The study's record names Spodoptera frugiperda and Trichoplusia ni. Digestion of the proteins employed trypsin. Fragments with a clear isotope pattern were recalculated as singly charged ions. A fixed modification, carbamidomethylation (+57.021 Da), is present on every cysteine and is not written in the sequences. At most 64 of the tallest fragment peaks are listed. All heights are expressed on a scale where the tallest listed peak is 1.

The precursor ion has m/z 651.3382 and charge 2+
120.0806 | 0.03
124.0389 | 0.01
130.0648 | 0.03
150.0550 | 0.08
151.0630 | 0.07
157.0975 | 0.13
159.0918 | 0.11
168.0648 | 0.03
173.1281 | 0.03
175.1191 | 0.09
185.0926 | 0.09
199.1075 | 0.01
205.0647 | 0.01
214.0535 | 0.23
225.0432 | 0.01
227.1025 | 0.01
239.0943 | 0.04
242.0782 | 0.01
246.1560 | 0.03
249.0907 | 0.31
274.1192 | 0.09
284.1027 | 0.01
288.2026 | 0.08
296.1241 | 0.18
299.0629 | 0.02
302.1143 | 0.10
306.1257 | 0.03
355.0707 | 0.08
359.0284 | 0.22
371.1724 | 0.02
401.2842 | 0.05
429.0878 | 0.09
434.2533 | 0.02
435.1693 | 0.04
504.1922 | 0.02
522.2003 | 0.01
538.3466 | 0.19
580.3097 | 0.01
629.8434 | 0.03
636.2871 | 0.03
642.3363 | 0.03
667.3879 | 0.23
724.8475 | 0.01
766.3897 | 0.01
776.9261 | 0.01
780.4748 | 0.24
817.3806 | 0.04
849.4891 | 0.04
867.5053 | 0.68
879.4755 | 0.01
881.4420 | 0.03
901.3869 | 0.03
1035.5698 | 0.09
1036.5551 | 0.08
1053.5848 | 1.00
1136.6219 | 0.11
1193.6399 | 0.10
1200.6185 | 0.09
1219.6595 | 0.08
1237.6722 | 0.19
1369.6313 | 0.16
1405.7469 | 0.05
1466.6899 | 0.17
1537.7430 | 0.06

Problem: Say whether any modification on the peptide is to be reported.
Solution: Modified: yes (oxidation on M2).

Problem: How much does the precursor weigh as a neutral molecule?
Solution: 1300.662 Da, the result of (m/z minus 1.00728) times 2.

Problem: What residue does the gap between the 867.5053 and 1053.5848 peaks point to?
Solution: Taking the difference yields 186.0795, in agreement with tryptophan (W), residue mass 186.0793.

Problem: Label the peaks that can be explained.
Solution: imm W at 159.0918, y1 at 175.1191, b2-CH4SO at 185.0926, b2 at 249.0907, WS internal at 274.1192, y2 at 288.2026, b3-CH4SO at 371.1724, y3 at 401.2842, y7^2 at 434.2533, b3 at 435.1693, b4-H2O at 504.1922, b4 at 522.2003, y4 at 538.3466, precursor-H2O^2 at 642.3363, y5 at 667.3879, y6 at 780.4748, y7-H2O at 849.4891, y7 at 867.5053, b7 at 901.3869, y8-H2O at 1035.5698, y8-NH3 at 1036.5551, y8 at 1053.5848, y9-CH4SO at 1136.6219, y9 at 1200.6185

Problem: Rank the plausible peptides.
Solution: TM[+15.9949]WSLEHLLR, 0.99

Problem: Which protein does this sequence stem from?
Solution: UDP-glucuronosyltransferase (LOC113499669, A0A7E5W5U4, Trichoplusia ni), residues 448 to 457.